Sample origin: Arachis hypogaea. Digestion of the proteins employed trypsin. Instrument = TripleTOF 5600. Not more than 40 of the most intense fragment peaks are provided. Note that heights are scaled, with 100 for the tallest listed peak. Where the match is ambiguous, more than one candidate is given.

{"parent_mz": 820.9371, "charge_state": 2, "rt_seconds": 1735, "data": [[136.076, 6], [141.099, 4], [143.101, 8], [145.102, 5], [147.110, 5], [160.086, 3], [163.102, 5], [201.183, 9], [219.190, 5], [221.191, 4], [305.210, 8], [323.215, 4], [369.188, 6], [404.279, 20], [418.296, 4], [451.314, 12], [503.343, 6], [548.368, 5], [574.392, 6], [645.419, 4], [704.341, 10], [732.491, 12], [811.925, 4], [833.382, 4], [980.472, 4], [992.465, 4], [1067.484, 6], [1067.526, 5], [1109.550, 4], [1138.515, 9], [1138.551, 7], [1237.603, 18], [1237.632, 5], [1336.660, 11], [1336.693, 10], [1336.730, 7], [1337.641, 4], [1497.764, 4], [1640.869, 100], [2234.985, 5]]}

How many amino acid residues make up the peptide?
12 residues.

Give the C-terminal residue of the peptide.
Residue: arginine (R).

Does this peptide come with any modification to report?
Yes - an iTRAQ 8-plex tag on the N-terminus.

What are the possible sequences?
(+304.21)-VVASFEGNFPNR, almost certain

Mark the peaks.
704.341 [y6] | 833.382 [y7] | 980.472 [y8] | 1067.484 [y9] | 1138.515 [y10] | 1237.603 [y11] | 404.279 [b1] | 503.343 [b2] | 574.392 [b3] | 369.188 [y3-NH3] | 1237.632 [b9-H2O] | 811.925 [precursor-H2O^2] | 1640.869 [precursor] | 305.210 [cleaved tag]